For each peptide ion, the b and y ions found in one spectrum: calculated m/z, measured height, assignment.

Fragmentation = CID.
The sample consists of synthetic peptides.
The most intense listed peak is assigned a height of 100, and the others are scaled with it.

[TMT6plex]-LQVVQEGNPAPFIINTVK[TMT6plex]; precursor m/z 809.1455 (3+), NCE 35
343.254	21	b1
376.276	100	y1
402.263	5	y5^2
458.805	7	y6^2
471.313	9	b2
475.344	53	y2
532.339	2	y7^2
570.381	12	b3
576.392	24	y3
580.866	76	y8^2
616.384	7	y9^2
664.911	53	y10^2
669.450	36	b4
690.435	45	y4
721.932	12	y11^2
750.443	17	y12^2
797.508	34	b5
814.964	5	y13^2
878.993	9	y14^2
916.603	16	y6
926.551	14	b6
928.528	10	y15^2
978.062	10	y16^2
983.572	29	b7
1042.091	7	y17^2
1063.671	9	y7
1097.615	76	b8
1160.724	71	y8
1194.668	3	b9
1231.761	3	y9
1265.705	83	b10
1328.814	9	y10
1442.857	5	y11
1509.826	2	b12

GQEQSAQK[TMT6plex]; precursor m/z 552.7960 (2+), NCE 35
186.087	8	b2
315.130	18	b3
331.705	4	y4^2
376.276	100	y1
395.735	5	y5^2
443.188	20	b4
460.256	25	y6^2
504.334	82	y2
524.285	3	y7^2
530.221	30	b5
575.371	38	y3
601.258	30	b6
662.403	61	y4
729.316	31	b7
790.462	21	y5
919.505	14	y6

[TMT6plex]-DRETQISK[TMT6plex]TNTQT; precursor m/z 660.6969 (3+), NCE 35
248.124	27	y2
251.153	13	b2^2
315.674	20	b3^2
345.197	33	b1
366.198	7	b4^2
430.227	33	b5^2
463.215	20	y4
486.769	20	b6^2
501.298	20	b2
530.285	93	b7^2
561.322	33	y8^2
564.262	60	y5
625.351	100	y9^2
630.341	53	b3
708.914	33	b8^2
731.389	20	b4
759.438	27	b9^2
816.459	80	b10^2
818.447	87	y12^2
859.447	33	b5
866.983	60	b11^2
921.520	20	y6
931.013	27	b12^2
972.531	13	b6
1008.552	40	y7
1059.563	7	b7
1121.636	13	y8
1350.743	7	y10

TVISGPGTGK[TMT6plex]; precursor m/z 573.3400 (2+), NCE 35
201.123	11	b2
314.207	8	b3
344.713	17	y5^2
373.224	17	y6^2
376.276	10	y1
401.239	9	b4
416.740	30	y7^2
433.297	43	y2
458.261	14	b5
473.282	100	y8^2
522.816	2	y9^2
534.345	11	y3
555.314	26	b6
591.366	4	y4
612.335	3	b7
688.419	70	y5
713.383	15	b8
745.441	37	y6
770.404	3	b9
832.473	37	y7
945.557	6	y8